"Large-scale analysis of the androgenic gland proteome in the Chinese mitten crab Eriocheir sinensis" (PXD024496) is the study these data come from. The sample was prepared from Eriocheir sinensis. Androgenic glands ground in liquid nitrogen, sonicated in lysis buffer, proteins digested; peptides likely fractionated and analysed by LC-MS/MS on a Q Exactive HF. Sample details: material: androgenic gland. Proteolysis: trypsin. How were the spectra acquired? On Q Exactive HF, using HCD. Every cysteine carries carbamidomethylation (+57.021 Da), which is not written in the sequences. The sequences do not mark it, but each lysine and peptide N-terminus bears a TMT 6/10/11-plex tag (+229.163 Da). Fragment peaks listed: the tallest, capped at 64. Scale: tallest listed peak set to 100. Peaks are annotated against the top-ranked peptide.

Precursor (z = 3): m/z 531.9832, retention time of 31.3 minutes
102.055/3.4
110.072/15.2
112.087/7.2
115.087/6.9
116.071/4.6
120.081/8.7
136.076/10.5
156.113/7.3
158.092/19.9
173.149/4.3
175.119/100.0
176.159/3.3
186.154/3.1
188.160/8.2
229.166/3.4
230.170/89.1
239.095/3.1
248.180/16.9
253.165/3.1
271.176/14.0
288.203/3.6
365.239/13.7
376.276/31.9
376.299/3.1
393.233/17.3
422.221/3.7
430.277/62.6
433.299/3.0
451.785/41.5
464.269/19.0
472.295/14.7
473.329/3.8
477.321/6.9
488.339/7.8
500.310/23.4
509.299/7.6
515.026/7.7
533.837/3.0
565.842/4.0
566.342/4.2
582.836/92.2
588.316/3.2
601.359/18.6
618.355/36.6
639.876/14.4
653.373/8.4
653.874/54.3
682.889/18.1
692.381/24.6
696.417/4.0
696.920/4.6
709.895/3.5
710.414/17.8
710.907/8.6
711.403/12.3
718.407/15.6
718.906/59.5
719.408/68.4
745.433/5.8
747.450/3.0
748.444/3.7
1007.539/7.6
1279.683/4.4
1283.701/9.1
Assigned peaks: 175.12 is y1 +R | 288.20 is y2 +L | 430.28 is y4 +AA | 451.79 is y6(2+) +KD | 509.30 is y7(2+) +D | 565.84 is y8(2+) +L | 601.36 is y9(2+) +A | 393.23 is b1 +Y | 464.27 is b2 +A | 692.38 is b4 +LD | 582.84 is b6(2+) +KD | 618.36 is b7(2+) +A | 653.87 is b8(2+) +A | 710.41 is b9(2+) +L | 158.09 is y1-17 | 271.18 is y2-17 | 365.24 is a1 | 588.32 is int DKD | 112.09 is imm. R-17 | 136.08 is imm. Y | 230.17 is cleaved tag | 566.34 is y8(2+)+i
Putative IDs:
* YALDKDAALR | near certain, 99%
Theoretical neutral mass: 1592.9292 Da
Precursor mass error: -0.9 ppm
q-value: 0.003
Source protein: Voltage-dependent anion-selective channel (D9IG67)
Observed mass: 1592.928 Da